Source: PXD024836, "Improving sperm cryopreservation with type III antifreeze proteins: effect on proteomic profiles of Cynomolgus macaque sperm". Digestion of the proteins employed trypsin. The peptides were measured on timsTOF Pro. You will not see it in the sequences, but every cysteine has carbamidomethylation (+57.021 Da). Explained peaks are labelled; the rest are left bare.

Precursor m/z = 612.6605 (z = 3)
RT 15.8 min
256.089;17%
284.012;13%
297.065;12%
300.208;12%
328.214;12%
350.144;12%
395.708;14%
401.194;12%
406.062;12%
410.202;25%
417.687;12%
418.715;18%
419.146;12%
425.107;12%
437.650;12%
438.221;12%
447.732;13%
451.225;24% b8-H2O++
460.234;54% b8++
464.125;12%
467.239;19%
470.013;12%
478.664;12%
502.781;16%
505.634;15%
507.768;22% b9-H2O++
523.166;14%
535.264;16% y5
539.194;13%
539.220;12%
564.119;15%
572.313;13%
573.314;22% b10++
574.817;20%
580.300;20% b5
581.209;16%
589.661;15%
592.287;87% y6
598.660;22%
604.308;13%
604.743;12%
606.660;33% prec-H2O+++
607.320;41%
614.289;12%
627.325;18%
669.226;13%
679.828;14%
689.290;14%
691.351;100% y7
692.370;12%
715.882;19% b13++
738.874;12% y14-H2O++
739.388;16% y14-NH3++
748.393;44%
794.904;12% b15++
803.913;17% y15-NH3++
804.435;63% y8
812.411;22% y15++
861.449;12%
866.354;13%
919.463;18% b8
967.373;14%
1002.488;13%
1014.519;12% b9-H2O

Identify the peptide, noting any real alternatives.
VLEHTTHTLLVGESATK (confidence 0.99)

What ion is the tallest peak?
The signal at m/z 691.351 is annotated y7: the last 7 residues (VGESATK), charge 1+.

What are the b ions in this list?
b5, b8, b10, b13 and b15.

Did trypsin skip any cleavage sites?
None were missed.